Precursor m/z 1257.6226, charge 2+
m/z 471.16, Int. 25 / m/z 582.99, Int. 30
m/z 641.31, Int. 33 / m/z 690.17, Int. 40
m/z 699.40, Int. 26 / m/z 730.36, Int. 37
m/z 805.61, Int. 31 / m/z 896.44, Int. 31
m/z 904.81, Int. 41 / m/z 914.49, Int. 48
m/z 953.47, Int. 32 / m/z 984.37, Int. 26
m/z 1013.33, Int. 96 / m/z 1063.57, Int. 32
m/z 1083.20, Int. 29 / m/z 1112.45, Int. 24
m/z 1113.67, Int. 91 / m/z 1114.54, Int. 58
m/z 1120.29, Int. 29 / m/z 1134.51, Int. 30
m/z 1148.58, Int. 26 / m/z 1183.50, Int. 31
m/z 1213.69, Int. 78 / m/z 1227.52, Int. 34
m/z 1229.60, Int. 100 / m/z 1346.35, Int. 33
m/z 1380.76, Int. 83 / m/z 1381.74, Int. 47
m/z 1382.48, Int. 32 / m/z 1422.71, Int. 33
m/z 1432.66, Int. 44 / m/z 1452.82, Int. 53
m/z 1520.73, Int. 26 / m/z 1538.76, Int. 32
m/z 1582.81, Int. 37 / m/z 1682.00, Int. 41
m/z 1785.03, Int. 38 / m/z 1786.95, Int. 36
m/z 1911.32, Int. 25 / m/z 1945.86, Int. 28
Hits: {"SRSAAPASGKAEPVAASAASAADEPSAS": 0.90}
Chemical formula: C102H168N32O42 | Calculated mass: 2513.1994 Da | Share of listed intensity explained: 38% | Bonds covered: 8 of 27
Interpreted peaks:
- 641.31: b7
- 805.61: b18^2+
- 896.44: b10-NH3
- 1013.33: b23^2+
- 1063.57: y12
- 1113.67: b12
- 1114.54: b12 isotope
- 1134.51: y13
- 1380.76: b15
- 1381.74: b15 isotope
- 1520.73: b17-H2O
- 1538.76: b17
- 1786.95: y20

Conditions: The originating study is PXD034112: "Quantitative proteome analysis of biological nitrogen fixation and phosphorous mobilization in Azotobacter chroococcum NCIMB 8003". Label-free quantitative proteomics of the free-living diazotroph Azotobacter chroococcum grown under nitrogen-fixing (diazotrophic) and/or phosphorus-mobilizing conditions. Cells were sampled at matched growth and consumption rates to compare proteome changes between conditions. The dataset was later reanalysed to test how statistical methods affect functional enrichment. Sample conditions: organism: Azotobacter chroococcum; strain: NCIMB 8003; material: cells. Digest: trypsin. The mass spectrometer used was Orbitrap Fusion, with CID as the fragmentation method. Fragment masses are of low resolution, good to about 0.5 m/z.